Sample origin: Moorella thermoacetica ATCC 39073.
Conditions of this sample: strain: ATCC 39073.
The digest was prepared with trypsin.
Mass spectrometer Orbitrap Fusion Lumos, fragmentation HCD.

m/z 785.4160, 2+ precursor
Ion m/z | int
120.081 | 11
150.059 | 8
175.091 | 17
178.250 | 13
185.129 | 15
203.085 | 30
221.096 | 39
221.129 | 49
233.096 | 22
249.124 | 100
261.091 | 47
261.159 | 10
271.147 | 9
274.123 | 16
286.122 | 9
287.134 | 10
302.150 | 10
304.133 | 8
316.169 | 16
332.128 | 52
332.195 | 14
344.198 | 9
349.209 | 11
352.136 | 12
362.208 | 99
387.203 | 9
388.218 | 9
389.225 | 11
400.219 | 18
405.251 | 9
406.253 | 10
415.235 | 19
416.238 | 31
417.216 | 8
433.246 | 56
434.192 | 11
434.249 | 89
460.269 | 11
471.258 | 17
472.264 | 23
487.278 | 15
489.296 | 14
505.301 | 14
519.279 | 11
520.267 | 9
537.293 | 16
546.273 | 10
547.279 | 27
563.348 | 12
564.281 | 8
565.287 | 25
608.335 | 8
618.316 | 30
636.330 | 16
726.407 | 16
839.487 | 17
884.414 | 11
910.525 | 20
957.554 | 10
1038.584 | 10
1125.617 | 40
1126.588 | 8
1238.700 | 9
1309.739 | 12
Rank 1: MEALSQALYTLTTK
Confidence in the match: 99%
Theoretical neutral mass: 1568.8120 Da
Precursor mass error: +3.5 ppm
Share of listed intensity explained: 22%
Backbone bonds with an ion: 8 of 13
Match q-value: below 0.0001
Protein: Chaperone protein DnaK (dnaK, Q2RKX4)
Protein's organism: Moorella thermoacetica
Precursor neutral mass: 1568.817 Da
Marked peaks:
m/z 349.21: y3
m/z 726.41: y6
m/z 839.49: y7
m/z 910.53: y8
m/z 1038.58: y9
m/z 1125.62: y10
m/z 1238.70: y11
m/z 1309.74: y12
m/z 261.09: b2
m/z 332.13: b3
m/z 233.10: a2
m/z 304.13: a3
m/z 287.13: int SQA
m/z 400.22: int ALSQ